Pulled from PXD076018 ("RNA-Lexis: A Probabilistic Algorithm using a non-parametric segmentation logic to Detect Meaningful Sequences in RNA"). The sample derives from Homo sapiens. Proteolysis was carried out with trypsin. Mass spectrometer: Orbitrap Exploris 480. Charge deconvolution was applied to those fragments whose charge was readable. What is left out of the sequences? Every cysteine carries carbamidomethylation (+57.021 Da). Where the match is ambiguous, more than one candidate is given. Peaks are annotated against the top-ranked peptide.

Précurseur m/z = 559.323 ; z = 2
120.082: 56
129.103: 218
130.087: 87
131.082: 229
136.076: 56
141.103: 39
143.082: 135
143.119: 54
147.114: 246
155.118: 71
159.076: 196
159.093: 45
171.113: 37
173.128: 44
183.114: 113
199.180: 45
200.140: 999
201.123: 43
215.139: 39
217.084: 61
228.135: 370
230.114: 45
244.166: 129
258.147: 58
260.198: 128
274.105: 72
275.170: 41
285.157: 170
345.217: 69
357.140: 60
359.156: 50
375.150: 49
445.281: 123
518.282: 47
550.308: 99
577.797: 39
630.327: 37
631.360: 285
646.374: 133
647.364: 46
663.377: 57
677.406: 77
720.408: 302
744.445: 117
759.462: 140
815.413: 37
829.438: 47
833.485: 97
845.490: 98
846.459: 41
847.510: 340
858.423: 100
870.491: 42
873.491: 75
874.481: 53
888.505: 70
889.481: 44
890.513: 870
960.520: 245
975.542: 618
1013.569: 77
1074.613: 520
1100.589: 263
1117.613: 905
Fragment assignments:
ion	m/z
imm F	120.082
y1-H2O	129.103
y1-NH3	130.087
y1	147.114
a2	200.140
b2	228.135
y2	244.166
b3	285.157
y3	345.217
y5	663.377
y6	720.408
y7	833.485
y8-NH3	873.491
b8	874.481
y8	890.513
Peptide matches:
- NIGLGFK(+43.01)TPK, very likely
Formula: C51H84N14O14 | Theoretical neutral mass: 1116.6291 Da | Explained intensity: 38% | Cleavages seen: 7 of 9 | Protein match: Small ribosomal subunit protein uS17 (RPS11, P62280) | Position in protein: 39-48 | Protein's organism: Homo sapiens | Neutral mass: 1116.631 Da